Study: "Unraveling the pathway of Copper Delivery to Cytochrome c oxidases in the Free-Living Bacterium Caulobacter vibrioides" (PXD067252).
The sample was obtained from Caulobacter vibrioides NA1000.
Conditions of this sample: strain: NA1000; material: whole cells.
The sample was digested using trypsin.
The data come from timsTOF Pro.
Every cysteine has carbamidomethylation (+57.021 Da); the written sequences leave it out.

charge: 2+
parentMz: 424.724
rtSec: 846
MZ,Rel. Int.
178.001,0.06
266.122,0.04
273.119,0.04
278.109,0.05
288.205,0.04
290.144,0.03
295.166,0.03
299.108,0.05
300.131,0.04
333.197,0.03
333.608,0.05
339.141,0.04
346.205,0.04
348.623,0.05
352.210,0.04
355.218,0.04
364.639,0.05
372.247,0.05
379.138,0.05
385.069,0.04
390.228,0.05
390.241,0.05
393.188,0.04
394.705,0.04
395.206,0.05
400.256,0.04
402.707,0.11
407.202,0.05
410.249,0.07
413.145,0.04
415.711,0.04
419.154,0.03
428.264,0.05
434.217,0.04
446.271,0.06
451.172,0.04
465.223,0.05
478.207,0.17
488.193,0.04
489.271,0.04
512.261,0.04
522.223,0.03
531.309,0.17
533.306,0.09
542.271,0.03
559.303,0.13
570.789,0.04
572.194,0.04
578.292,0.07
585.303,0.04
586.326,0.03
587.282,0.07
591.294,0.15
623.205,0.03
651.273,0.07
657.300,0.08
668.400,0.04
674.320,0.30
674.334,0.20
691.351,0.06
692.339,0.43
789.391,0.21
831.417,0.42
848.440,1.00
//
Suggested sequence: RTIGMDR
Confidence: 99%
Chemical formula: C33H61N13O11S
Calculated mass: 847.4334 Da
Backbone bonds with an ion: 6 of 6
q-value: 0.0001
Protein match: DNA ligase (ligA, B8H5Y7)
Protein positions: 528-534
Protein's organism: Caulobacter vibrioides
Precursor neutral mass: 847.433 Da
Residues the ladder does not order: none
Interpreted peaks: prec = 848.44, y6 = 692.34, b6 = 674.33, y4 = 478.21, a5 = 531.31, y5 = 591.29, b5 = 559.30, b6-NH3 = 657.30, b4-H2O = 410.25, b4 = 428.26, prec-H2O++ = 415.71, y2-NH3 = 273.12, y2 = 290.14, b5-NH3 = 542.27